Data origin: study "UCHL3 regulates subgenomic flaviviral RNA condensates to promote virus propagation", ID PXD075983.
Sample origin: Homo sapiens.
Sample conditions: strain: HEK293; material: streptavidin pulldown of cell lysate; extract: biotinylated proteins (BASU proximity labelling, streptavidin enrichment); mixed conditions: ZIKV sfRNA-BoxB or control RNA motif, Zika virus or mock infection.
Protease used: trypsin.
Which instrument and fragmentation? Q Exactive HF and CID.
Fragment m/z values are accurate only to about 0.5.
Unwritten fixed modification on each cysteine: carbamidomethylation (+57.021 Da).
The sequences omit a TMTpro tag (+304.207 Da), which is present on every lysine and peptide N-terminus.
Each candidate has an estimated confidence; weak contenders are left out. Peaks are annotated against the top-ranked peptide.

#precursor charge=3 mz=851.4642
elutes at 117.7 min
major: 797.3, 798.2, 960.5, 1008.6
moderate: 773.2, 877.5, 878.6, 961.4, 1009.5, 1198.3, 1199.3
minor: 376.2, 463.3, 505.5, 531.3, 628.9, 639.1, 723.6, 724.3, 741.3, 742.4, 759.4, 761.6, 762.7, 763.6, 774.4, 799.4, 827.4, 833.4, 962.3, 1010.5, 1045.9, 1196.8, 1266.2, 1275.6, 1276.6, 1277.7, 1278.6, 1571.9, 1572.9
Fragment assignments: none
Proposed peptide: unassigned
Precursor neutral mass: 2551.371 Da